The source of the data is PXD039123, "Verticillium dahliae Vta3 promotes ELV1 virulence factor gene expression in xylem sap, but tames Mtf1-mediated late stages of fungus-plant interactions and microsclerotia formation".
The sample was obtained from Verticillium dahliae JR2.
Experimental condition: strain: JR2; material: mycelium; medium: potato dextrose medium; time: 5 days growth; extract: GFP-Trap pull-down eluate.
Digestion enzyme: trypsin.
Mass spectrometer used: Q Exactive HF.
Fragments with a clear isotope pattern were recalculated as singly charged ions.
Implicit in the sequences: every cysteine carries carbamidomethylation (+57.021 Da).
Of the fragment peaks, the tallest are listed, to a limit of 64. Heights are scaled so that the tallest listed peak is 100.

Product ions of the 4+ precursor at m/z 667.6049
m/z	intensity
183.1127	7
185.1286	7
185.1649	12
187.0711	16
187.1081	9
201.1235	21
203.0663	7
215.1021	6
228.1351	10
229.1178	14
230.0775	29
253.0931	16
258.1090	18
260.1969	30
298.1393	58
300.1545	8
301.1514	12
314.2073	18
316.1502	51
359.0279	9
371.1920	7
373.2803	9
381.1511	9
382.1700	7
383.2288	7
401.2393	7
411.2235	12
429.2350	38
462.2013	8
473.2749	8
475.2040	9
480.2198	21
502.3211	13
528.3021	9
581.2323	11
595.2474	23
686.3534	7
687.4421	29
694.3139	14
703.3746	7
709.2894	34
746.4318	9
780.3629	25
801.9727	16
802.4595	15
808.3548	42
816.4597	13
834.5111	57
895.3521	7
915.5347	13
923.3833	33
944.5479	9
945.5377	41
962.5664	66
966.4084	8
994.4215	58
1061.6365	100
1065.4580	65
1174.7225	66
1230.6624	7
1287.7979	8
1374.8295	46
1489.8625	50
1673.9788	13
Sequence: GGDVDHQVDAALDSLLVQFGKEILK
Assignment confidence: 99%
PTMs: none | Calculated mass: 2666.3915 Da | Precursor mass error: -0.4 ppm | Matched intensity: 85% | Cleavages seen: 18 of 24 | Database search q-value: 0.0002 | Protein match: Transaldolase (BJF96_g5255, A0A444RSW9) | Residues: 64-88 | Taxon: Verticillium dahliae | Precursor neutral mass: 2666.390 Da
Peak annotations: int(SL-H2O) 183.1127, int(AL) 185.1286, int(DA) 187.0711, int(DV-CO) 187.1081, int(SL) 201.1235, int(DS) 203.0663, int(DV) 215.1021, int(QV) 228.1351, int(LD) 229.1178, b3 230.0775, int(DH) 253.0931, int(DAA) 258.1090, y2 260.1969, int(LDS-H2O) 298.1393, int(ALD) 300.1545, int(SLL) 314.2073, int(LDS) 316.1502, int(DAAL) 371.1920, y3 373.2803, int(DHQ) 381.1511, int(LDSL) 429.2350, b9^2+ 462.2013, y8-NH3^2+ 473.2749, int(VDHQ) 480.2198, y4 502.3211, b6 581.2323, y6 687.4421, b7 709.2894, a8 780.3629, y14^2+ 801.9727, b8 808.3548, y7 834.5111, b9 923.3833, y8-H2O 944.5479, y8-NH3 945.5377, y8 962.5664, b10 994.4215, y9 1061.6365, b11 1065.4580, y10 1174.7225, y11 1287.7979, y12 1374.8295, y13 1489.8625, y15 1673.9788